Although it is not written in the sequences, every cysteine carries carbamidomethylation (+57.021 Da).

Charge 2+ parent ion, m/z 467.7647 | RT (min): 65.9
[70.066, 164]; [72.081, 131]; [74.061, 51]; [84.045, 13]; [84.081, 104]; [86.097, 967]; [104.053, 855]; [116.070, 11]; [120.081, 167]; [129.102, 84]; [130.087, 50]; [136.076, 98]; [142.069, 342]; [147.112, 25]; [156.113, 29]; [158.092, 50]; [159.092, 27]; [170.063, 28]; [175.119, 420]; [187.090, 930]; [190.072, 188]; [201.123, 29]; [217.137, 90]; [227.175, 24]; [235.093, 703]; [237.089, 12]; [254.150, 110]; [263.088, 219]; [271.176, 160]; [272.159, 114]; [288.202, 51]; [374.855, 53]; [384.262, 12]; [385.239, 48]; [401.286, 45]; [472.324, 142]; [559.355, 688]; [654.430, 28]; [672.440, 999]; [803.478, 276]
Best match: MMLSAILR (very high, 99%)
Bonds covered: 7 of 7; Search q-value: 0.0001; Order not shown by the fragments: none
Interpreted peaks:
[70.066, 164] n/a; [72.081, 131] n/a; [74.061, 51] n/a; [84.045, 13] n/a; [84.081, 104] n/a; [86.097, 967] imm(L/I); [104.053, 855] imm(M); [116.070, 11] n/a; [120.081, 167] n/a; [129.102, 84] n/a; [130.087, 50] n/a; [136.076, 98] n/a; [142.069, 342] n/a; [147.112, 25] n/a; [156.113, 29] n/a; [158.092, 50] y1-NH3; [159.092, 27] n/a; [170.063, 28] n/a; [175.119, 420] y1; [187.090, 930] n/a; [190.072, 188] n/a; [201.123, 29] internal LS; [217.137, 90] n/a; [227.175, 24] internal IL; [235.093, 703] a2; [237.089, 12] n/a; [254.150, 110] internal LSA-H2O; [263.088, 219] b2; [271.176, 160] y2-NH3; [272.159, 114] internal LSA; [288.202, 51] y2; [374.855, 53] n/a; [384.262, 12] y3-NH3; [385.239, 48] n/a; [401.286, 45] y3; [472.324, 142] y4; [559.355, 688] y5; [654.430, 28] y6-H2O; [672.440, 999] y6; [803.478, 276] y7

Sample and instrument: In terms of species, the sample is from Arabidopsis thaliana. Conditions of this sample: strain: Col-0; material: roots; treatment: naphthyl acetic acid; dose: 5 µM; time: 3 days after treatment (17 days growth); medium: 0.3x Murashige and Skoog, 1% sucrose, liquid; extract: anti-GFP co-immunoprecipitation of crosslinked microsomes. Protein digestion was performed with trypsin. For these measurements the instrument was Q Exactive.